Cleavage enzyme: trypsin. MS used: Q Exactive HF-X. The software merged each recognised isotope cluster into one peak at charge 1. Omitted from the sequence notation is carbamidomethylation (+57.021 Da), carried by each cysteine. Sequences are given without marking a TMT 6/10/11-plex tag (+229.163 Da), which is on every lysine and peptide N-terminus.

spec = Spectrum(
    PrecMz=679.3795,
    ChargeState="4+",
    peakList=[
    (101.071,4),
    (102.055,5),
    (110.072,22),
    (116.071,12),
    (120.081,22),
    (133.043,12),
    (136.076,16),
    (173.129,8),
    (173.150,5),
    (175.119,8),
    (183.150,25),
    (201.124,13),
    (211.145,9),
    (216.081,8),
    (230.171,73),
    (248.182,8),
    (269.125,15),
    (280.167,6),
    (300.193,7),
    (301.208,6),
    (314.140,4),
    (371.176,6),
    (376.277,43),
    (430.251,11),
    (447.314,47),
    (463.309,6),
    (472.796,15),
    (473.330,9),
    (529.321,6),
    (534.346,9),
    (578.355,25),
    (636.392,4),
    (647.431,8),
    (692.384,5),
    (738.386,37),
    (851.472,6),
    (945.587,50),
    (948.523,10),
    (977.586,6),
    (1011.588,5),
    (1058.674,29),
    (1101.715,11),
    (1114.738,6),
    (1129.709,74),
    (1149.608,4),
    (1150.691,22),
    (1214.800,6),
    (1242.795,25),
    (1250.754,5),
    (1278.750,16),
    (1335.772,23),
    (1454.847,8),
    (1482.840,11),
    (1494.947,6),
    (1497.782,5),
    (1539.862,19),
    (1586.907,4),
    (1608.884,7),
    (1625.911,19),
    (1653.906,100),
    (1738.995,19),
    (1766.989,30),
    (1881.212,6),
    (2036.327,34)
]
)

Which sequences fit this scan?
1) AEVYTKQGFGNLPICMAK, 0.99

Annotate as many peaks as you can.
Q immonium 101.071; E immonium 102.055; F immonium 120.081; C(cam) immonium 133.043; Y immonium 136.076; LP-28 internal 183.150; LP internal 211.145; whole tag 230.171; b(1) 301.208; PIC internal 371.176; y(1) 376.277; b(2) 430.251; y(2) 447.314; b(3) 529.321; y(3) 578.355; b(4) 692.384; y(4) 738.386; y(5) 851.472; y(6) 948.523; b(6) 1150.691; a(7) 1250.754; b(7) 1278.750; b(8) 1335.772; a(9) 1454.847; b(9) 1482.840; b(10) 1539.862; a(11) 1625.911; b(11) 1653.906; a(12) 1738.995; b(12) 1766.989

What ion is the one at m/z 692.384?
Ion b(4) is the peak at m/z 692.384: the first 4 residues (AEVY), charge 1+.

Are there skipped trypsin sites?
Yes, 1; the enzyme did not cut after K6.

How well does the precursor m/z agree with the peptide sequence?
We calculate m/z 679.3799, so the error is -0.6 ppm.